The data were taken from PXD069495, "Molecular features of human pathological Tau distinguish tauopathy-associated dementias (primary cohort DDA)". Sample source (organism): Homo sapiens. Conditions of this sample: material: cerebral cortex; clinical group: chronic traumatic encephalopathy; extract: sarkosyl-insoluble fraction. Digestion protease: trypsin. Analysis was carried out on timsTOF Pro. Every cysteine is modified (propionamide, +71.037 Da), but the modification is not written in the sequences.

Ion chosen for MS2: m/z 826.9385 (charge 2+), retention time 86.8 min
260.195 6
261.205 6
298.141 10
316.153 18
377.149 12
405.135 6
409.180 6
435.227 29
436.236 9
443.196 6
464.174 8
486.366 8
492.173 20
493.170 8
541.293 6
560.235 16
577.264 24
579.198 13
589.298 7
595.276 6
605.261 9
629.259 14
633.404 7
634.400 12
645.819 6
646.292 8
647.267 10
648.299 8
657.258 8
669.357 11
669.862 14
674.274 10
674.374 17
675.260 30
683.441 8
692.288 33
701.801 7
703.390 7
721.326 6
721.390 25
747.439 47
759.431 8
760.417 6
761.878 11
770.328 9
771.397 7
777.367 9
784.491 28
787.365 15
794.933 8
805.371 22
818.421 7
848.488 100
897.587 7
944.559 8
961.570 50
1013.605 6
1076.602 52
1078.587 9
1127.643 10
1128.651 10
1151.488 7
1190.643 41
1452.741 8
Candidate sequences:
* LSDFNDITNM(ox)LLLK	secure
Precursor mass error: +8.1 ppm
Bonds covered: 10 of 13
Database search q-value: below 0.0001
Observed mass: 1651.862 Da
Residues whose order the peaks leave open: L1-S2, L13-K14
Labelled peaks: 848.49 = y7, 1076.60 = y9, 961.57 = y8, 747.44 = y6, 1190.64 = y10, 692.29 = b6, 675.26 = b6-NH3, 784.49 = y7-CH4SO, 577.26 = b5, 805.37 = b7, 492.17 = internal-DFND, 316.15 = b3, 560.24 = b5-NH3, 787.37 = b7-H2O, 669.86 = y11²⁺+i, 761.88 = y13-NH3²⁺, 669.36 = y11²⁺, 298.14 = b3-H2O, 674.27 = b6-H2O, 683.44 = y6-CH4SO, 486.37 = y4, 464.17 = internal-SDFN, 944.56 = y8-NH3, 1452.74 = y12, 794.93 = parent-CH4SO²⁺, 818.42 = parent-NH3²⁺, 633.40 = y5, 260.20 = y2